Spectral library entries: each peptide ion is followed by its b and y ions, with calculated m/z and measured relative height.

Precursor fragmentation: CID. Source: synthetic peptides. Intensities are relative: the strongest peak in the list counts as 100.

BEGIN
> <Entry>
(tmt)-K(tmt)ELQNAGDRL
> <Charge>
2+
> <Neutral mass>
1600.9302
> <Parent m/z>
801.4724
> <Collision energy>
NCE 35
M/Z Intensity label
288.203 31 y2+
403.230 1 y3+
460.251 3 y4+
531.289 7 y5+
536.332 15 b5++
571.850 7 b6++
587.428 21 b1+
600.361 4 b7++
645.331 10 y6+
657.875 57 b8++
716.471 36 b2+
735.925 100 b9++
773.390 14 y7+
829.555 9 b3+
886.474 32 y8+
957.613 12 b4+
1015.517 20 y9+
1071.656 12 b5+
1142.693 7 b6+
1199.715 3 b7+
1314.742 80 b8+
END

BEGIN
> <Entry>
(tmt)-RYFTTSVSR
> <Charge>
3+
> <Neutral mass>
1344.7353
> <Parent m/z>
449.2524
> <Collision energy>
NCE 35
M/Z Intensity label
131.579 4 y2++
175.119 58 y1+
181.113 3 y3++
193.639 14 b1++
262.151 19 y2+
275.171 12 b2++
348.705 9 b3++
361.219 39 y3+
386.271 11 b1+
399.211 15 y7++
480.743 3 y8++
493.269 85 b6++
542.803 82 b7++
549.299 70 y5+
586.319 100 b8++
650.347 27 y6+
696.403 3 b3+
797.451 9 b4+
960.479 7 y8+
985.530 7 b6+
END

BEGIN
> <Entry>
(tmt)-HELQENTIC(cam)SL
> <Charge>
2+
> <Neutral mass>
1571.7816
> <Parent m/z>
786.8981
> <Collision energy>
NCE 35
M/Z Intensity label
367.229 3 b1+
379.165 37 y3+
433.732 2 b5++
490.754 9 b6++
492.249 5 y4+
496.272 5 b2+
541.277 40 b7++
593.296 4 y5+
597.819 31 b8++
609.356 10 b3+
677.835 100 b9++
707.339 17 y6+
721.351 52 b10++
737.414 19 b4+
836.382 3 y7+
866.457 14 b5+
964.440 4 y8+
980.500 14 b6+
1077.525 3 y9+
1081.548 19 b7+
1194.632 83 b8+
1206.567 1 y10+
1354.662 1 b9+
END

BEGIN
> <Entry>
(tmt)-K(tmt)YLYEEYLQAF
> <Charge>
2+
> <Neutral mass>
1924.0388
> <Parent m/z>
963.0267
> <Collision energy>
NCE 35
M/Z Intensity label
365.182 1 y3+
578.344 5 b5++
587.428 4 b1+
642.866 23 b6++
724.397 34 b7++
750.491 2 b2+
770.372 1 y6+
780.939 54 b8++
844.969 100 b9++
863.576 5 b3+
880.487 71 b10++
899.415 1 y7+
1026.639 3 b4+
1155.681 5 b5+
1284.724 7 b6+
1447.787 7 b7+
1560.871 9 b8+
END